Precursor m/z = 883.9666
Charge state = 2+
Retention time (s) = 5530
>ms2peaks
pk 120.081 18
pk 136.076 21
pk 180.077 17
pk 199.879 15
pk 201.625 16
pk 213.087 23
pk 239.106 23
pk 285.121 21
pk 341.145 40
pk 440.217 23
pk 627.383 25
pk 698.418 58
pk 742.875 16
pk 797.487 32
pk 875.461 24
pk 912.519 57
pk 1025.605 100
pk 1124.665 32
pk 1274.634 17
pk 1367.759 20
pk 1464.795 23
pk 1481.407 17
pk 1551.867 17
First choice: QSSPDQVIDVAPELLR [secure, 99%]
PTMs: none | Calculated monoisotopic mass: 1765.9210 Da | Bond coverage: 9 of 15 | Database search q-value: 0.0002 | Species: Homo sapiens | Order not shown by the fragments: Q1-S2, D5-Q6, P12-R16
Fragment assignments:
213.087: int. PD
285.121: b3-H2O+
341.145: int. PDQ
440.217: int. PDQV
627.383: y5+
698.418: y6+
797.487: y7+
875.461: prec-NH3++
912.519: y8+
1025.605: y9+
1124.665: y10+
1367.759: y12+
1464.795: y13+
1551.867: y14+

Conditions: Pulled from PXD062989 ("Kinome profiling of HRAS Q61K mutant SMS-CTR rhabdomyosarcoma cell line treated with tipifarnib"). The biological material was derived from Homo sapiens. Recorded for this sample: strain: SMS-CTR; material: rhabdomyosarcoma cell line; genotype: HRAS Q61K mutant; extract: multiplexed kinase inhibitor bead enrichment. Digestion enzyme: trypsin. MS instrument: Q Exactive HF | fragmentation: HCD.